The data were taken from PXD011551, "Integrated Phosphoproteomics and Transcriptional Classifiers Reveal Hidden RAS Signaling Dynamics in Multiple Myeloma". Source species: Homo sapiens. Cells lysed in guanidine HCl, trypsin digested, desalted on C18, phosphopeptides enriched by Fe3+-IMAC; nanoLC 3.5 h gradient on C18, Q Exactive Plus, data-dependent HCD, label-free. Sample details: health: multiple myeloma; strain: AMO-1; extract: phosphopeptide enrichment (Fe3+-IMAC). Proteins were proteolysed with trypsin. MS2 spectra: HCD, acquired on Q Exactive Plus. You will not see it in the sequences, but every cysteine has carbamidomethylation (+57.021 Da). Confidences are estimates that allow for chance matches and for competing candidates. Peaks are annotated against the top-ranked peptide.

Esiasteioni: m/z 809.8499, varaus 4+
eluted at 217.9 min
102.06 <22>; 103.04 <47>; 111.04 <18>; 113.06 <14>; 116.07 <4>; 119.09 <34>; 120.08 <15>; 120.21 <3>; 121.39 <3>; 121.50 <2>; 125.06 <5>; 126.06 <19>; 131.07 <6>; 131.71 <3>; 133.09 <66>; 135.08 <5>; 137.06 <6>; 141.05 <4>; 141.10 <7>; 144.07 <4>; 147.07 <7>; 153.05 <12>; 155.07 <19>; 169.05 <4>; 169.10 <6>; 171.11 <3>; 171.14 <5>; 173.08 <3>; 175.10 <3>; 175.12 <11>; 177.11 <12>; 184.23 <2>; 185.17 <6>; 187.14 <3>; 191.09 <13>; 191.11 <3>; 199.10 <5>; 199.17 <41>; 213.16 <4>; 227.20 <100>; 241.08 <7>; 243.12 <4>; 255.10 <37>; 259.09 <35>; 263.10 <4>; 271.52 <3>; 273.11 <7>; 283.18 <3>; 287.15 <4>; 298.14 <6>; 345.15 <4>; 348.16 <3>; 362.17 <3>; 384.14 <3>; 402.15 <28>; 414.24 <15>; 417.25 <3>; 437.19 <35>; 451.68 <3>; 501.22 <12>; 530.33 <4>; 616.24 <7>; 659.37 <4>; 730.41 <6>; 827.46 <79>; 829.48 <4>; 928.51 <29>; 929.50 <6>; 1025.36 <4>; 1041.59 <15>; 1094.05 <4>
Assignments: 827.46 = y7, 255.10 = b2-H2O, 928.51 = y8, 402.15 = b3, 102.06 = imm. E, 1041.59 = y9, 414.24 = y7++, 120.08 = imm. F, 501.22 = b4, 175.12 = y1, 616.24 = b5, 273.11 = b2, 298.14 = int PAE, 730.41 = y6, 659.37 = y5, 530.33 = y4, 116.07 = a1, 144.07 = b1, 417.25 = y3, 384.14 = b3-H2O
Putative peptide: [Acetyl]-TEEVDFLGQDS[Phospho]DGGS[Phospho]EEVVLTPAELIER
ID confidence: 90%
Cleavages seen: 13 of 27; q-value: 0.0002; Protein match: DNA replication complex GINS protein SLD5 (GINS4, Q9BRT9); Protein positions: 2-29; Measured neutral mass: 3235.370 Da